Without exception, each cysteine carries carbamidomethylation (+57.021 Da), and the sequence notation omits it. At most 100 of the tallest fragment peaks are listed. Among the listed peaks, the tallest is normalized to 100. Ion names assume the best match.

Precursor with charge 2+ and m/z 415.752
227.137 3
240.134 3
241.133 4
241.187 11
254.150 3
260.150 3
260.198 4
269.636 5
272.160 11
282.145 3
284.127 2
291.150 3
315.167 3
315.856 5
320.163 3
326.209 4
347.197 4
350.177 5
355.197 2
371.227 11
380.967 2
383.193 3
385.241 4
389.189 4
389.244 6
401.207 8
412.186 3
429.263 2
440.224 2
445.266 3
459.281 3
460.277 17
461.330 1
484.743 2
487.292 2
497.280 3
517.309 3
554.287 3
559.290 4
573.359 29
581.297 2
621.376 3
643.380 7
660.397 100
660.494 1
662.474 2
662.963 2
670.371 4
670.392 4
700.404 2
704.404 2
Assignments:
260.20  y2 +LK
389.24  y3 +E
460.28  y4 +A
573.36  y5 +L
660.40  y6 +S
371.23  b4
240.13  b3-H2O
254.15  int. SLA-H2O
272.16  int. SLA
401.21  int. SLAE
Sequence: GLSLAELK
Chance of being right: 0.99
Modified residues: none; Molecular formula: C37H67N9O12; Intensity explained: 59%; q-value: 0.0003; Source protein: 1-deoxy-D-xylulose-5-phosphate synthase (dxs, B8GXC4); Taxon: Caulobacter vibrioides; Residues whose order the peaks leave open: G1-L2, L7-K8

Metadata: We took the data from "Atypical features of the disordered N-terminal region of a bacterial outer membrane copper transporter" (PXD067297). The origin of the sample is Caulobacter vibrioides NA1000. Experimental condition: strain: NA1000; medium: PYE. The sample was digested using trypsin. The data come from timsTOF Pro.